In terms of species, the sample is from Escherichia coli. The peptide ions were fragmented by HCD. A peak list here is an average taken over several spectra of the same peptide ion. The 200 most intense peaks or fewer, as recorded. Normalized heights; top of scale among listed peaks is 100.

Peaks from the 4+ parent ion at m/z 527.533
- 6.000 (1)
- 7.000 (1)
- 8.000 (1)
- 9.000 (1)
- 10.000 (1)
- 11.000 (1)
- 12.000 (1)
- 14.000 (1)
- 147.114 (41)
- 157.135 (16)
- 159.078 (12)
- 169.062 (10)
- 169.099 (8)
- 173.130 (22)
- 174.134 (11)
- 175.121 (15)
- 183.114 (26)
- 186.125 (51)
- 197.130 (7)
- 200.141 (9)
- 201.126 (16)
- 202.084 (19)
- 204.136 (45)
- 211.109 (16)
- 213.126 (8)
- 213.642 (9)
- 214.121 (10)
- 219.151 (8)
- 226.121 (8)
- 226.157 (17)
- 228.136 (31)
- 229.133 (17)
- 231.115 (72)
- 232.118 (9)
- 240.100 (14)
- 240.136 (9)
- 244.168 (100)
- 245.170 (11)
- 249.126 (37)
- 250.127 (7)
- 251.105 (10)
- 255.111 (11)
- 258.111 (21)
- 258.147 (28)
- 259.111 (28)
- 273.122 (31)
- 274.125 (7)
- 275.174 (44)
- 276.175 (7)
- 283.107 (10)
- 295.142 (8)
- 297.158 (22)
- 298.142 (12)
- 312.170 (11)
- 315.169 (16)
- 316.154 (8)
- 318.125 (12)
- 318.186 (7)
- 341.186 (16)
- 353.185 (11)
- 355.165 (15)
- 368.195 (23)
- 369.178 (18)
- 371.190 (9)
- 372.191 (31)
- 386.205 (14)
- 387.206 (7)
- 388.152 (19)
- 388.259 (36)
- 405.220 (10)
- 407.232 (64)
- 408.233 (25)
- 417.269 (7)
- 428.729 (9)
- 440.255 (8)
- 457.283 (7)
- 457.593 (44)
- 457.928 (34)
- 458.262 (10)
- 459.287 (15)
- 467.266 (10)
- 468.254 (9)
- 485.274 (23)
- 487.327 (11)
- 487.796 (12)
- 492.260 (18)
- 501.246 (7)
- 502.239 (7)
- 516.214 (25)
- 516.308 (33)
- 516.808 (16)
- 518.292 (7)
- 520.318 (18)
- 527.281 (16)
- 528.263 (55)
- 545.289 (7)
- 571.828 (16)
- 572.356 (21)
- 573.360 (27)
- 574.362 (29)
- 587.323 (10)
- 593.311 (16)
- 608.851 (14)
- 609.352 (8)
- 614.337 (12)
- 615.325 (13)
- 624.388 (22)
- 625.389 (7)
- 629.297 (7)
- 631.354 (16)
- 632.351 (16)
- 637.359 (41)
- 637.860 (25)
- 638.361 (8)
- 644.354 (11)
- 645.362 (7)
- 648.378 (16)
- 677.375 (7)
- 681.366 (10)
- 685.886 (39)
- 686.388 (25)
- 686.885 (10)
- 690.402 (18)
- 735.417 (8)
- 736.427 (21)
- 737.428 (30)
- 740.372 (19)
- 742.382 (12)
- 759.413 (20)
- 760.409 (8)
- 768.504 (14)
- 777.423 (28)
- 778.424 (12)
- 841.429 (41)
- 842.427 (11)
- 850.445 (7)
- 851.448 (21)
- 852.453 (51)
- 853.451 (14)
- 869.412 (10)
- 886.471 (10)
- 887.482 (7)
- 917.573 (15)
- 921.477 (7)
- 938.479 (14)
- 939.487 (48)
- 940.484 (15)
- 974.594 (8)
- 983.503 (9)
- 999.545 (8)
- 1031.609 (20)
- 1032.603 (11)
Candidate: LNS[Carbamidomethyl]AVFPGGQGGPLMHVIAGK [90%]
Modifications: carbamidomethylation on S3
Monoisotopic mass: 2106.1044 Da
Source protein: Serine hydroxymethyltransferase (glyA, P0A825)
Residues: 252-272
Order taken from the database: L1-N2, A4-M15
Explained peaks:
147.114  y1
204.136  y2
275.174  y3
388.259  y4
487.327  y5
244.168  y5++
624.388  y6
228.136  b2
372.191  b3
186.125  y2-H2O
258.147  y3-NH3
211.109  b2-NH3
355.165  b3-NH3
200.141  a2
297.158  internal S[Carbamidomethyl]AV-H2O
315.169  internal S[Carbamidomethyl]AV
318.186  internal AVF
276.175  y3 iso1
625.389  y6 iso1